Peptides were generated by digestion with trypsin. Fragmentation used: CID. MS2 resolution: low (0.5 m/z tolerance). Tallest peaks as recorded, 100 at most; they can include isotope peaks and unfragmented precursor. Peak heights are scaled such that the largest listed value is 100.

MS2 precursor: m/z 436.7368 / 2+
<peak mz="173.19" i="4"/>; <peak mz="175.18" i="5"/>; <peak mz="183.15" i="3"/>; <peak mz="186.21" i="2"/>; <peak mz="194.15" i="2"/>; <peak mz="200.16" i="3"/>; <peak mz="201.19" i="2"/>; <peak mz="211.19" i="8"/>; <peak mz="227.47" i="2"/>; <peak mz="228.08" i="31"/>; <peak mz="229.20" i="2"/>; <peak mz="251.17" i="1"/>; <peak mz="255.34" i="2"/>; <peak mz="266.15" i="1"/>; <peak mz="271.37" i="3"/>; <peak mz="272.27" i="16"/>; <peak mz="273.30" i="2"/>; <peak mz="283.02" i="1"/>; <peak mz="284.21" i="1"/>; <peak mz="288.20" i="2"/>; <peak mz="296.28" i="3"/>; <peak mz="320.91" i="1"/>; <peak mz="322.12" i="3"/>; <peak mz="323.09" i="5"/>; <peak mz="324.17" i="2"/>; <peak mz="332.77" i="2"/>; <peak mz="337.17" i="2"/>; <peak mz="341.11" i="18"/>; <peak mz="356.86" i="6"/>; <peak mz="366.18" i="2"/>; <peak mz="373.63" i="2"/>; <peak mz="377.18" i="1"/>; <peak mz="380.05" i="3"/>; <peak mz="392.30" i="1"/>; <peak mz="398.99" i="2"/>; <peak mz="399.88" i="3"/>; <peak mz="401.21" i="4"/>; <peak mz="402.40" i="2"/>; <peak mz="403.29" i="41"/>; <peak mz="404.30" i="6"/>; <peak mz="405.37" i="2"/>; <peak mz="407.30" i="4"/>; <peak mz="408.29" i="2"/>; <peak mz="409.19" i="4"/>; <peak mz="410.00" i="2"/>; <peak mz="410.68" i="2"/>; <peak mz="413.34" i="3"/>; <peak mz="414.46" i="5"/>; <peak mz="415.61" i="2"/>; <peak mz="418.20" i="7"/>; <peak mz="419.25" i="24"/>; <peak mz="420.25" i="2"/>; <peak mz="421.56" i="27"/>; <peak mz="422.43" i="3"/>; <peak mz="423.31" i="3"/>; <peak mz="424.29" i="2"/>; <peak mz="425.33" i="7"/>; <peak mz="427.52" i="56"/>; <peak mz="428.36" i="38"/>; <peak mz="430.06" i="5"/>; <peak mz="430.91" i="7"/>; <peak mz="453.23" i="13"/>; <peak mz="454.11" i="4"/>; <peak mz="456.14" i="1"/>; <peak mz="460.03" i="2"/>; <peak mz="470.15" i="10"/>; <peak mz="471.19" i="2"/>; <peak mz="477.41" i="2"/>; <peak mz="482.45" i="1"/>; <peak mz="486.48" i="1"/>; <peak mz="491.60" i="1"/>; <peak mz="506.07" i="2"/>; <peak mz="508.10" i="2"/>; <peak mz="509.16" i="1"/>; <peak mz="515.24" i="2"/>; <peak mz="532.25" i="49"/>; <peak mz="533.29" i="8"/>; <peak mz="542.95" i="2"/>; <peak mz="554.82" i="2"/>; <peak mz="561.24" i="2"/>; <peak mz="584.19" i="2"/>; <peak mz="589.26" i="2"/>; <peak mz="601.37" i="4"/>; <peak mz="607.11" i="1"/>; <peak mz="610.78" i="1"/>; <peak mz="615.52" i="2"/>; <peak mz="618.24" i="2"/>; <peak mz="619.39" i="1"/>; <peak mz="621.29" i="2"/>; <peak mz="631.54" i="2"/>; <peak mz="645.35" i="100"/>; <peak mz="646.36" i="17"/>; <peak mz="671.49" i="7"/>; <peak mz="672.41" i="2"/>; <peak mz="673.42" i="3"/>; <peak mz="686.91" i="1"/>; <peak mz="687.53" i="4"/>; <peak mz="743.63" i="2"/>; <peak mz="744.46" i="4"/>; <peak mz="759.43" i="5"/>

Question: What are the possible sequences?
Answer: LNLEMPR
Match confidence: 99%

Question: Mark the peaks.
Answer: 175.18 = y1; 272.27 = y2; 403.29 = y3; 532.25 = y4; 645.35 = y5; 759.43 = y6; 228.08 = b2; 341.11 = b3; 470.15 = b4; 601.37 = b5; 211.19 = b2-NH3; 453.23 = b4-NH3; 584.19 = b5-NH3; 200.16 = a2; 427.52 = parent-H2O²⁺; 404.30 = y3+i; 454.11 = b4-NH3+i; 471.19 = b4+i; 533.29 = y4+i; 646.36 = y5+i

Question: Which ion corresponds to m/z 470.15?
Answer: m/z 470.15 represents b4, namely the first 4 residues (LNLE), charge 1+.